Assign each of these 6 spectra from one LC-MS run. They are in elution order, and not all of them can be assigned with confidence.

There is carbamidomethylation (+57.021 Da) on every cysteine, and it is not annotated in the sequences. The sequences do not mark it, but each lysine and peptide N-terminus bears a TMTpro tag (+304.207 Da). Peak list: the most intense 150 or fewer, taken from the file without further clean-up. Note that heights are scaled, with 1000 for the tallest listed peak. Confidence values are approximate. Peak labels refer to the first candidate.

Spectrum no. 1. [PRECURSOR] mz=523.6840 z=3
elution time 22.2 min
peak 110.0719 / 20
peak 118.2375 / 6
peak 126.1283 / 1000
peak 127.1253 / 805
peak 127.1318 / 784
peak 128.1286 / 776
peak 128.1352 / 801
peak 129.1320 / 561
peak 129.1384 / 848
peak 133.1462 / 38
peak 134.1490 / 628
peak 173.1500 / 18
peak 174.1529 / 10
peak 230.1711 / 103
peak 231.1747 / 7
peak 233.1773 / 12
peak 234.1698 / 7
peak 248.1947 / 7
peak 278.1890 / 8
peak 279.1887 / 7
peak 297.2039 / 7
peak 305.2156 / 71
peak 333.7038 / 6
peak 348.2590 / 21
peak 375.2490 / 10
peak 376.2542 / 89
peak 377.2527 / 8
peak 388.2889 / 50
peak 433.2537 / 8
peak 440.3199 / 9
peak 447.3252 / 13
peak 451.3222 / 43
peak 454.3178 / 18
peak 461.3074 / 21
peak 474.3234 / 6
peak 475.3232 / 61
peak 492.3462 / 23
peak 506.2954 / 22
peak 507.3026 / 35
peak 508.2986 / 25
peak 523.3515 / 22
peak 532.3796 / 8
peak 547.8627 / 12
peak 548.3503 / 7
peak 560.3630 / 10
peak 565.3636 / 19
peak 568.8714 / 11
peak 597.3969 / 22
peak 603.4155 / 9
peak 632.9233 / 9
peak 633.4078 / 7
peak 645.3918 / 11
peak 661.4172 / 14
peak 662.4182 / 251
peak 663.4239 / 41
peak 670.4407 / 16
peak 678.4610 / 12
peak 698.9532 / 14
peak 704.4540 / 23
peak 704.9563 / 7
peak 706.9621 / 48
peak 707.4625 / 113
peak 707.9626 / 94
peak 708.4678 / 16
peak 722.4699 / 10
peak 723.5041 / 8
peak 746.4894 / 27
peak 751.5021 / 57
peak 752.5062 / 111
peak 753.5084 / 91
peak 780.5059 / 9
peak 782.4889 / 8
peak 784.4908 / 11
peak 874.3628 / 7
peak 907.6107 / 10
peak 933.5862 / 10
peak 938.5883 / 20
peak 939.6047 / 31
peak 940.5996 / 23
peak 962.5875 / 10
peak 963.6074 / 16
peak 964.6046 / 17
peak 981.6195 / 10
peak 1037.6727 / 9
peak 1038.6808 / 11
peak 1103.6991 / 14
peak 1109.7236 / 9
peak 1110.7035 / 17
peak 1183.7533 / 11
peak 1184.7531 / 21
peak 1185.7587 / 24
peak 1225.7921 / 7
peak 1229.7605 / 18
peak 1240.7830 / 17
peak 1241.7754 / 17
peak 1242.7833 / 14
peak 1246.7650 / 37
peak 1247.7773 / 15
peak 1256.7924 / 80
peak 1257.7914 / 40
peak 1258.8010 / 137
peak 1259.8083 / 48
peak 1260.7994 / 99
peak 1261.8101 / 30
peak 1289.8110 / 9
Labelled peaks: 126.1283 is reporter ion; 129.1384 is reporter ion; 127.1253 is reporter ion; 128.1352 is reporter ion; 127.1318 is reporter ion; 128.1286 is reporter ion; 134.1490 is reporter ion; 129.1320 is reporter ion; 376.2542 is b1; 305.2156 is whole tag; 475.3232 is b2; 451.3222 is y1; 133.1462 is reporter ion; 597.3969 is y7++; 348.2590 is a1; 447.3252 is a2; 678.4610 is y3; 547.8627 is y6++
Best hit: AVRLFARK
Match probability: 35%
Precursor neutral mass: 1568.030 Da

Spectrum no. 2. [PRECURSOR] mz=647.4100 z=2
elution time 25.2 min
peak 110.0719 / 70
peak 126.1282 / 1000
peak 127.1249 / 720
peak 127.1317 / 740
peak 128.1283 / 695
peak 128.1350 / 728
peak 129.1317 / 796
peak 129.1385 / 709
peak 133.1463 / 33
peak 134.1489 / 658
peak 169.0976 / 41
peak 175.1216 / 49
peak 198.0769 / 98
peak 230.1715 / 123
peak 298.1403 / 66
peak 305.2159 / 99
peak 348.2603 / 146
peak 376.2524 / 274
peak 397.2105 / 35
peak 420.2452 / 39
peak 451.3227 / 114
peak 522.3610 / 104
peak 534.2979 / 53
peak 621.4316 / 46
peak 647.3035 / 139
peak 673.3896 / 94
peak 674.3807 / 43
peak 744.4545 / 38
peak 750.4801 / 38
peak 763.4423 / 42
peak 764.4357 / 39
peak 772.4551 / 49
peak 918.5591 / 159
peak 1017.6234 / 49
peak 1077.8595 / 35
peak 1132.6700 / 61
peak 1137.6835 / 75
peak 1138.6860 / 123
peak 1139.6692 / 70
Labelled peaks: 126.1282 is reporter ion; 129.1317 is reporter ion; 127.1317 is reporter ion; 128.1350 is reporter ion; 127.1249 is reporter ion; 129.1385 is reporter ion; 128.1283 is reporter ion; 134.1489 is reporter ion; 376.2524 is b1; 918.5591 is y6; 348.2603 is a1; 451.3227 is y1; 522.3610 is y2; 305.2159 is whole tag; 673.3896 is b4; 298.1403 is int(PAE); 772.4551 is b5; 621.4316 is y3; 169.0976 is int(PA); 750.4801 is y4; 397.2105 is int(PAEV); 133.1463 is reporter ion
Best hit: APAEVAK
Match probability: 85%
Chemical formula: C46[13C]14H102N10[15N]4O16; Explained intensity: 86%; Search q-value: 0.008; From protein: Splicing factor, arginine/serine-rich 19 (Scaf1, Q5U4C3); Precursor neutral mass: 1292.805 Da

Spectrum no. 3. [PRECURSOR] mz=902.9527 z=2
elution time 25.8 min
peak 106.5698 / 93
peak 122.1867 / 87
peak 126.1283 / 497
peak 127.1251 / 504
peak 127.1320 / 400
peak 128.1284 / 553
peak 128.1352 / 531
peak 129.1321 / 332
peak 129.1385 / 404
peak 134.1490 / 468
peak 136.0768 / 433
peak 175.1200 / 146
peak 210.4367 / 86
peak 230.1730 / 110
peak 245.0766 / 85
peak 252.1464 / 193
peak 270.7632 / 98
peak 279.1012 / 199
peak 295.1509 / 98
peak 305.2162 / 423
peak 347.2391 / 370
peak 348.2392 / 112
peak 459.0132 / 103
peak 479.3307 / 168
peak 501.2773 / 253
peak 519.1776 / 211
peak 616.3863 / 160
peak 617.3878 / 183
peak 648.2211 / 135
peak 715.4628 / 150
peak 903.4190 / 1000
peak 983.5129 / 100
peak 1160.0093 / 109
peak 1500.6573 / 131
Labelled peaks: none
Best hit: unidentified
Precursor neutral mass: 1803.891 Da

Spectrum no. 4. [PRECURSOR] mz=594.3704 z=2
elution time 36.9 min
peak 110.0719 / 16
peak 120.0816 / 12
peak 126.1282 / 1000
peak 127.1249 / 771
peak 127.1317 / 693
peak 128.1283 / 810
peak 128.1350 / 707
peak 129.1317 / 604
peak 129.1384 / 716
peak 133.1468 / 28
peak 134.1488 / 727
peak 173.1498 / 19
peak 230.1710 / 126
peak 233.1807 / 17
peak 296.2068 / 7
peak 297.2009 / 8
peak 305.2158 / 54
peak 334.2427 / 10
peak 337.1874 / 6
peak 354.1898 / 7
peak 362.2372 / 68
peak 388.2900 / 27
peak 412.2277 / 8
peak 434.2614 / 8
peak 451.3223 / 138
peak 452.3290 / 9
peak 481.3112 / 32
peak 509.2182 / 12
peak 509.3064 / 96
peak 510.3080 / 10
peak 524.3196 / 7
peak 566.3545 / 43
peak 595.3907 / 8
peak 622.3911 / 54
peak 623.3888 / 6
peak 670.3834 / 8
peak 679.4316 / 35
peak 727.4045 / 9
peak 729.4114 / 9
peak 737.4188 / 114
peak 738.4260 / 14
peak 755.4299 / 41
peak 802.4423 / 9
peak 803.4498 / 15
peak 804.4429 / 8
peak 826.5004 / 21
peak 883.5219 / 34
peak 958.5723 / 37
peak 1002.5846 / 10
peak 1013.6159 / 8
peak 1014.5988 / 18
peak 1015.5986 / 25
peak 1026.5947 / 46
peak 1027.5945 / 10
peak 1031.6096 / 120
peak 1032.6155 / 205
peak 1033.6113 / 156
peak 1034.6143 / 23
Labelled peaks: none
Best hit: unassigned
Precursor neutral mass: 1186.726 Da

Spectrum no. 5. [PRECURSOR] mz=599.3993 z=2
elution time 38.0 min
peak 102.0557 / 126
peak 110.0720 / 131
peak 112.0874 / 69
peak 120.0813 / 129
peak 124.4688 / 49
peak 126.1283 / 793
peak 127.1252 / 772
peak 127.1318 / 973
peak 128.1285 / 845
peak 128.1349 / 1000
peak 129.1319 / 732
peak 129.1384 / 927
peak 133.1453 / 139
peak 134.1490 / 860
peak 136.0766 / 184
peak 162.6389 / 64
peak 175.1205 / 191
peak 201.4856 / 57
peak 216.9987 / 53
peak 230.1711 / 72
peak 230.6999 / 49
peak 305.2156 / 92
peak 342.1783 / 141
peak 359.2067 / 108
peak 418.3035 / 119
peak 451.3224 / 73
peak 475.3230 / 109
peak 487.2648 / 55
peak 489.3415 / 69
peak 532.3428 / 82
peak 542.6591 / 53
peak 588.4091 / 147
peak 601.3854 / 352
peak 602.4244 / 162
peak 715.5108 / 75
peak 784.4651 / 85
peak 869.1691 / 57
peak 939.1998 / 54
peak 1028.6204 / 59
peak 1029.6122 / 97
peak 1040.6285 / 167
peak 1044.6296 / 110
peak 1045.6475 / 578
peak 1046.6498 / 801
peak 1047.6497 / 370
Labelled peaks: none
Best hit: none found
Precursor neutral mass: 1196.784 Da

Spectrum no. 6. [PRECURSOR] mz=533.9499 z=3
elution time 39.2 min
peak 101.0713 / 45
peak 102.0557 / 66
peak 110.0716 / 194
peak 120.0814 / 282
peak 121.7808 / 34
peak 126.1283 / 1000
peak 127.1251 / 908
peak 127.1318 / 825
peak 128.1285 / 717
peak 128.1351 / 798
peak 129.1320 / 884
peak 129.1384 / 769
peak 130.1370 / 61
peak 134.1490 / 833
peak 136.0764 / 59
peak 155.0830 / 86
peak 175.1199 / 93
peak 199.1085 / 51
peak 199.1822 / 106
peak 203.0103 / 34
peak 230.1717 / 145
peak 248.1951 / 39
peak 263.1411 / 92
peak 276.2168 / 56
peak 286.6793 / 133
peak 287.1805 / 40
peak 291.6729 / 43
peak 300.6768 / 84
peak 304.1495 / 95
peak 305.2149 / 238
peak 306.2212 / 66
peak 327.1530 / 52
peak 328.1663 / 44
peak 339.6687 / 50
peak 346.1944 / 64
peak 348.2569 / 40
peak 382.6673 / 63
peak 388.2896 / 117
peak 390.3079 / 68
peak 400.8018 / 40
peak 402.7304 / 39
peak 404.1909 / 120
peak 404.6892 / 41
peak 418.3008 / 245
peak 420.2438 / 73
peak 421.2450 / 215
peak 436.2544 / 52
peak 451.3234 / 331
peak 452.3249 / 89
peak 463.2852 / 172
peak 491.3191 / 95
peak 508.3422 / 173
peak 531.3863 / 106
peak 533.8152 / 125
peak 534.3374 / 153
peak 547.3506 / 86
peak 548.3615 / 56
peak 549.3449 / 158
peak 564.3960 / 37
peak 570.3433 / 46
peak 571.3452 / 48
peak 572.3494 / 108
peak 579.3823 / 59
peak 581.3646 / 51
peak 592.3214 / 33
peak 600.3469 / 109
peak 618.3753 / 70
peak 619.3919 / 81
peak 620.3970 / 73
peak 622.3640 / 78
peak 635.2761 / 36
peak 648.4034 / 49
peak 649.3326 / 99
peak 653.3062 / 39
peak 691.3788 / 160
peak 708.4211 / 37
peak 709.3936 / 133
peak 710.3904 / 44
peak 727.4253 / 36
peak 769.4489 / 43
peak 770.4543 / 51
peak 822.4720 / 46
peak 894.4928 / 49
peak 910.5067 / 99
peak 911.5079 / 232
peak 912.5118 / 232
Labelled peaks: none
Best hit: unidentified
Precursor neutral mass: 1598.828 Da

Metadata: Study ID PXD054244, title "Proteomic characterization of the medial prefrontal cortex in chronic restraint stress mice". In terms of species, the sample is from Mus musculus. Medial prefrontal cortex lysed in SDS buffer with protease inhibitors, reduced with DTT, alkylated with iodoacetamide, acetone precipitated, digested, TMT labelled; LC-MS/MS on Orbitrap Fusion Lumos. The sample: material: medial prefrontal cortex. The digest was prepared with trypsin. Note that the instrument was Orbitrap Fusion Lumos.